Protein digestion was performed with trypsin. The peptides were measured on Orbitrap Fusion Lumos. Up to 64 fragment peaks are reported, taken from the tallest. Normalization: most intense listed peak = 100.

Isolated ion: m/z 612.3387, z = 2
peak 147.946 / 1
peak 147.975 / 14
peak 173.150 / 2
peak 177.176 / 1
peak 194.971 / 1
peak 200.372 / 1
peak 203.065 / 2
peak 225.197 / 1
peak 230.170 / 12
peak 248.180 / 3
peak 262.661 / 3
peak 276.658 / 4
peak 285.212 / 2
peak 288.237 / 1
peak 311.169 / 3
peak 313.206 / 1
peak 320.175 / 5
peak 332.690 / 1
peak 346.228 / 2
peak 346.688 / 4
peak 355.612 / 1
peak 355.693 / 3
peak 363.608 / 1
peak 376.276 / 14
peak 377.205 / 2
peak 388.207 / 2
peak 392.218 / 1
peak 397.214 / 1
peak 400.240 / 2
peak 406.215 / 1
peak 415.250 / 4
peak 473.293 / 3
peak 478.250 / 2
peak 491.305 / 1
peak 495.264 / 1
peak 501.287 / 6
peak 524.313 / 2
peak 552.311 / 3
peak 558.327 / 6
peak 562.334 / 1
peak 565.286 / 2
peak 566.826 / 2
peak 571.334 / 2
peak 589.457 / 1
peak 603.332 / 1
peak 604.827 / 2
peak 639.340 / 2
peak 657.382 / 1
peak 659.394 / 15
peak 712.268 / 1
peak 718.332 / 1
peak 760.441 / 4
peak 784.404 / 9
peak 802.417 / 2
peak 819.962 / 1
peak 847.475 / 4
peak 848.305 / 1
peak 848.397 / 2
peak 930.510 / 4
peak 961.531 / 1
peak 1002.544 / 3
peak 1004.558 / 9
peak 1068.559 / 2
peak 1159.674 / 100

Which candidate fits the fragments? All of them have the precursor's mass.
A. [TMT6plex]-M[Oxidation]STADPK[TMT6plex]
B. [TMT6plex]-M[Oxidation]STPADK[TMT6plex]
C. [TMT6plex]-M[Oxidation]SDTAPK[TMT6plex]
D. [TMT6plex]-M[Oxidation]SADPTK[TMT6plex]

Option B, [TMT6plex]-M[Oxidation]STPADK[TMT6plex]. b and y ion matches: 7 for A, 9 for B, 5 for C and 5 for D.

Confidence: 99%
Peak annotations:
- y1, 376.28
- y2, 491.31
- y3, 562.33
- y4, 659.39
- y5, 760.44
- y6, 847.48
- b1, 377.21
- b3, 565.29
- b6, 848.40
- y2-H2O, 473.29
- b2-CH4SO, 400.24
- b3-CH4SO, 501.29
- b6-CH4SO, 784.40
- p-H2O^2, 603.33
- intact tag, 230.17